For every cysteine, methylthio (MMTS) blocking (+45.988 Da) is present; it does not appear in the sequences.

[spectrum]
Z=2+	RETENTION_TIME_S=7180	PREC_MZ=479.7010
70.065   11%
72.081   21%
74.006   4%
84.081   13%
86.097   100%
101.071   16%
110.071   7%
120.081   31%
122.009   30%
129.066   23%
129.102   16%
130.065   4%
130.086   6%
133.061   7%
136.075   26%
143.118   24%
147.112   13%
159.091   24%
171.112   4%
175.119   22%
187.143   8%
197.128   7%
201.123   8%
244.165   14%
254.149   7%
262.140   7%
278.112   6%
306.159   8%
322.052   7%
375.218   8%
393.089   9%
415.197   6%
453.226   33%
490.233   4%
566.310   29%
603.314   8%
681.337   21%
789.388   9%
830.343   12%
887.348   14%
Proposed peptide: AGCDIFMR
Confidence: confident, 99%
Mass error: +0.4 ppm
Intensity explained: 50%
Bonds covered: 7 of 7
From protein: Translation initiation factor eIF2B subunit alpha (GCN3, P14741)
Location: 68-75
Observed mass: 957.387 Da
Assignments:
immonium L/I	86.097
a2	101.071
immonium F	120.081
b2	129.066
y1	175.119
y2	306.159
GCD internal	322.052
b4	393.089
y3	453.226
y4	566.310
y5	681.337
y7	887.348

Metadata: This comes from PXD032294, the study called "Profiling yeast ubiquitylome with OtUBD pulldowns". Derived from Saccharomyces cerevisiae. Conditions of this sample: material: whole cell lysate, affinity pulldown eluate; medium: YPD; time: mid-exponential phase. Peptides were generated by digestion with trypsin. Spectra were acquired on Q Exactive.